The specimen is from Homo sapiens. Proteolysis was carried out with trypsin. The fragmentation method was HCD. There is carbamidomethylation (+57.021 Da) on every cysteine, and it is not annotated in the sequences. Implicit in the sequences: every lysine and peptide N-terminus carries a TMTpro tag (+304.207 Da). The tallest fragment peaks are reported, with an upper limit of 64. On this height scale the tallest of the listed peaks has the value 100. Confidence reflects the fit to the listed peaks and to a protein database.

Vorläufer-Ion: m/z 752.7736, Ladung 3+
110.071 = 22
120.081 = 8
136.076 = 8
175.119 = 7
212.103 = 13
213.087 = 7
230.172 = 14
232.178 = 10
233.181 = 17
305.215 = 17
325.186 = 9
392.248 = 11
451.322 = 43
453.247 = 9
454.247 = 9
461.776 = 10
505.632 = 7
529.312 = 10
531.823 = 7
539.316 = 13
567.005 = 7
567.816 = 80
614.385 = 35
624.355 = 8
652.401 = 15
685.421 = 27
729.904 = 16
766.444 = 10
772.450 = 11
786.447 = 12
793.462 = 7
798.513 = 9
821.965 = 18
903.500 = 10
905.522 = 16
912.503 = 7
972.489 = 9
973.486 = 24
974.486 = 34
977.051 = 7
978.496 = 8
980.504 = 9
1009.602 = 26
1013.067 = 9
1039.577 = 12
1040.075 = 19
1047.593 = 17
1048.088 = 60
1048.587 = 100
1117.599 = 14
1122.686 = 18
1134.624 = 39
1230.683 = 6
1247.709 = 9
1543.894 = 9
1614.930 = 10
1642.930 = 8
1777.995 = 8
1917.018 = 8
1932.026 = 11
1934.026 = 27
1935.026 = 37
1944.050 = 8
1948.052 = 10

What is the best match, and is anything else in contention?
1. SFLNRPDLPNLAYK (confidence 0.99)

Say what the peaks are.
120.081 → imm. F
136.076 → imm. Y
212.103 → internal PN
213.087 → internal PD
305.215 → whole tag
325.186 → internal LPN
392.248 → b1
451.322 → y1
461.776 → b5++
539.316 → b2
567.816 → b7++
614.385 → y2
624.355 → b8++
652.401 → b3
685.421 → y3
729.904 → b10++
766.444 → b4
786.447 → b11++
798.513 → y4
821.965 → b12++
903.500 → b13++
905.522 → b5-NH3
1009.602 → y6
1117.599 → b7-NH3
1122.686 → y7
1134.624 → b7
1230.683 → b8-NH3
1247.709 → b8
1614.930 → a12
1642.930 → b12

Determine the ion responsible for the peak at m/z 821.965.
What appears at m/z 821.965 is b12++, namely the first 12 residues (SFLNRPDLPNLA), charge 2+.

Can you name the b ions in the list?
b1, b2, b3, b4, b5, b7, b8, b10, b11, b12 and b13.

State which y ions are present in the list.
y1, y2, y3, y4, y6 and y7.

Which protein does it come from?
Palmitoyl-protein thioesterase ABHD10, mitochondrial (ABHD10, Q9NUJ1), residues 56 to 69.